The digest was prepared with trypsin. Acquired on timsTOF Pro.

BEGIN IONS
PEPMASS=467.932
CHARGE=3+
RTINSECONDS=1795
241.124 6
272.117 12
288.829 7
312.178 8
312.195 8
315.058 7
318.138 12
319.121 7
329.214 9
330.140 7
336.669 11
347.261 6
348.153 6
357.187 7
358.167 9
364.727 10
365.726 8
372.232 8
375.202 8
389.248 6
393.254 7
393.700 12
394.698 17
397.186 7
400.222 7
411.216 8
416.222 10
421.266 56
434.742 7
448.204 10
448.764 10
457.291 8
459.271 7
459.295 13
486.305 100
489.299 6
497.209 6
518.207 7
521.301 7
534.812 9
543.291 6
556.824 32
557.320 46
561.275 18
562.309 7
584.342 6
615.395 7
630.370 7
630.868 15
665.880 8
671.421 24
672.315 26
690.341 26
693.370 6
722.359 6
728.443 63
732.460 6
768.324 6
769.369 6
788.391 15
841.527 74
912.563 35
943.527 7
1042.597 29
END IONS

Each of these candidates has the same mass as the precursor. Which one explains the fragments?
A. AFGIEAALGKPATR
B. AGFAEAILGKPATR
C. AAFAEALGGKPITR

Option C. Matched b and y ions stand at 1 for A, 1 for B and 14 for C.

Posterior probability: 99%
Peak identities:
| m/z | ion |
|---|---|
| 312.195 | int. PIT |
| 364.727 | y7^2 |
| 389.248 | y3 |
| 421.266 | y8^2 |
| 486.305 | y4 |
| 521.301 | y10^2 |
| 556.824 | y11^2 |
| 561.275 | b6 |
| 630.370 | y12^2 |
| 665.880 | y13^2 |
| 671.421 | y6 |
| 728.443 | y7 |
| 788.391 | b9 |
| 841.527 | y8 |
| 912.563 | y9 |